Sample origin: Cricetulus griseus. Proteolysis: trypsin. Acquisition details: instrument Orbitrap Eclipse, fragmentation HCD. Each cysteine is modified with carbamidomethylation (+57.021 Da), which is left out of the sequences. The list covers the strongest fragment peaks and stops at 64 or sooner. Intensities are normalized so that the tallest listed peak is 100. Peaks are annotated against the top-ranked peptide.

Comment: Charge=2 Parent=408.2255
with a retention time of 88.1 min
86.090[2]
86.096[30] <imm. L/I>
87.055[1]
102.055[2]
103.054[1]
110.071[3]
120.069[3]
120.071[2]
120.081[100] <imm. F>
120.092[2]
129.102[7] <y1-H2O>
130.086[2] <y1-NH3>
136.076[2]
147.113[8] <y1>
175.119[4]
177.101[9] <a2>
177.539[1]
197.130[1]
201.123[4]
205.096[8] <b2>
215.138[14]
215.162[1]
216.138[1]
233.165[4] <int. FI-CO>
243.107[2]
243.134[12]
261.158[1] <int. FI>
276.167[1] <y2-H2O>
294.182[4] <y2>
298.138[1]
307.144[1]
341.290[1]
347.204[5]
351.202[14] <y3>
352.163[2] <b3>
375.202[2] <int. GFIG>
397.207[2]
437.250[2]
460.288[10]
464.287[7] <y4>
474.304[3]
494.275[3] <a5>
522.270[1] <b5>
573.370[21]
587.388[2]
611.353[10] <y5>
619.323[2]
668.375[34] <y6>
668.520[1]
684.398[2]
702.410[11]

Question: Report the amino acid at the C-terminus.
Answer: Lysine, symbol K.

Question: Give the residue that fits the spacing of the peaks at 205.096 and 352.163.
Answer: Subtraction gives 147.067, which matches the residue mass of phenylalanine (F) (147.068).

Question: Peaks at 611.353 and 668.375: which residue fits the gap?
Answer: The peaks are 57.022 apart, matching glycine (G) with residue mass 57.021.

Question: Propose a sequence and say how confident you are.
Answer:
* FGFIGFK, probability 0.99

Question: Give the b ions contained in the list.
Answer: b2, b3 and b5.

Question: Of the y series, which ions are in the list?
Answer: y1, y2, y3, y4, y5 and y6.

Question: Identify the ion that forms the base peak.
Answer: m/z 120.081 is due to imm. F, that is, the immonium ion of phenylalanine.